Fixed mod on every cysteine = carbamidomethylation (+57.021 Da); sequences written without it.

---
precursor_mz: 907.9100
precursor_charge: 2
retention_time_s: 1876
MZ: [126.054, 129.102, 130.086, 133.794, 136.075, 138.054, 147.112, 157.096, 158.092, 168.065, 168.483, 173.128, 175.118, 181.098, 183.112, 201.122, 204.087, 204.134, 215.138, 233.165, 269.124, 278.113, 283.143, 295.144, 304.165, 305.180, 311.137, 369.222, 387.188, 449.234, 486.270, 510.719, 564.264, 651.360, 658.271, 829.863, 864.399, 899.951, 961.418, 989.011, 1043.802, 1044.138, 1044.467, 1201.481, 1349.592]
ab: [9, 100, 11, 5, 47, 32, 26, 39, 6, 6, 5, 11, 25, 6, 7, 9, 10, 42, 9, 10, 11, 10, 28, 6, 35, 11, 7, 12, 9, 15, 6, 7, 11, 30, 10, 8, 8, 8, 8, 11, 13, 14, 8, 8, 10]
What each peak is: 147.112 is y1 +K, 204.134 is y2 +G, 305.180 is y3 +T, 449.234 is y5 +GS, 564.264 is y6 +D, 829.863 is y14++, 157.096 is b1 +[+43.0058]-I, 304.165 is b2 +F, 130.086 is y1-NH3, 129.102 is a1, 278.113 is internal YN, 283.143 is internal FY-CO, 311.137 is internal FY, 136.075 is imm(Y)
Candidates:
- [+43.0058]-IFYNQQNHYDGSTGK: 0.99
Formula: C79H111N23O27
Error: +1.9 ppm
Protein's organism: Homo sapiens

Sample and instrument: Source species: Homo sapiens. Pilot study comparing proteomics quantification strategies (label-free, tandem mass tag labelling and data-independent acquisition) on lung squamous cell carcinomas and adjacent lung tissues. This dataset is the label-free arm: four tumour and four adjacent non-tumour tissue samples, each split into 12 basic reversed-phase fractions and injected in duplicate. Sample conditions: material: lung tissue; clinical group: lung squamous cell carcinoma tumor; method: label-free LC-MS/MS, Q Exactive, basic reversed-phase fractionation; fraction: bRPLC fraction 03. Protease used: trypsin. The fragmentation method was HCD.